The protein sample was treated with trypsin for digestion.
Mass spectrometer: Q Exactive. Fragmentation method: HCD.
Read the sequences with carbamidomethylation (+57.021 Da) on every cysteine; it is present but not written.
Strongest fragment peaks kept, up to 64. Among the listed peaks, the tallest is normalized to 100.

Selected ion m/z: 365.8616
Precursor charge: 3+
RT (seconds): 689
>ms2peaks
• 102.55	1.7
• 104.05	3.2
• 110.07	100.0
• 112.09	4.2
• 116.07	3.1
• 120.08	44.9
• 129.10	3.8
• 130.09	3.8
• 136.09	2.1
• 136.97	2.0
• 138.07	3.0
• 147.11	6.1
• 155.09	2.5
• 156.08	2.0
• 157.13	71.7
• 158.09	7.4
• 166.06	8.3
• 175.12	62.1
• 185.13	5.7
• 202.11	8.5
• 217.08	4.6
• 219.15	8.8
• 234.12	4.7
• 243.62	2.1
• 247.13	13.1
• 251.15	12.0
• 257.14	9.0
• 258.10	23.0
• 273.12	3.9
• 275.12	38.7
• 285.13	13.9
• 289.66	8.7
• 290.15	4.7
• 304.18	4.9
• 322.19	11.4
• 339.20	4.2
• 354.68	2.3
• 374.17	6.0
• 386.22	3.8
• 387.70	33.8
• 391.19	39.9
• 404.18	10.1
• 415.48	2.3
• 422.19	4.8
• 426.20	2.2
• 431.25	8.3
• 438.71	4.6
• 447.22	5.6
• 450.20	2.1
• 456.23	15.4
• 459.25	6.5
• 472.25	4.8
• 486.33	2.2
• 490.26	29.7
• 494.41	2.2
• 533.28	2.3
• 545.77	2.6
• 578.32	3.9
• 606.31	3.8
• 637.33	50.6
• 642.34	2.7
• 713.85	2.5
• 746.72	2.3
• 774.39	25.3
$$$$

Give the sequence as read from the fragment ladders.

Neutral mass 1094.563 Da (precursor m/z 365.8616, 3+).

y series read C-terminus first; origin at water plus a proton (19.018):
y1 175.12: +156.10 = R
y2 290.15: +115.03 = D
y3 391.19: +101.04 = T
y4 490.26: +99.07 = V
y5 637.33: +147.07 = F
y6 774.39: +137.06 = H
Between the last y ion and the whole peptide (MH+): 321.18 = a stretch that the mass alone does not identify

Starting from a proton (1.007), the b series reads from the N-terminus:
b2 185.13: +184.12 = a gap, perhaps A + L/I
b3 322.19: +137.06 = H
b4 459.25: +137.06 = H
b5 606.31: +147.06 = F

The steps fix [184.12]HHFVTDR, where a mass stands for residues that they leave open.

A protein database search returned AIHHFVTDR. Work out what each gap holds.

Gap 184.12 -> AI (184.121)
The whole peptide comes to 1094.562 Da, against 1094.563 measured.

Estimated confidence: very high, 99%
Identified fragments: 110.07 (Imm-H) | 112.09 (Imm-R-17) | 120.08 (Imm-F) | 157.13 (a2) | 158.09 (y1-17) | 175.12 (y1) | 185.13 (b2) | 217.08 (int TD) | 247.13 (int HH-28) | 251.15 (int IH) | 257.14 (int HF-28) | 273.12 (y2-17) | 275.12 (int HH) | 285.13 (int HF) | 290.15 (y2) | 304.18 (b3-18) | 322.19 (b3) | 374.17 (y3-17) | 387.70 (y6^2+) | 391.19 (y3) | 422.19 (int HHF) | 431.25 (a4) | 447.22 (y7-18^2+) | 456.23 (y7^2+) | 459.25 (b4) | 472.25 (y4-18) | 490.26 (y4) | 578.32 (a5) | 606.31 (b5) | 637.33 (y5) | 774.39 (y6)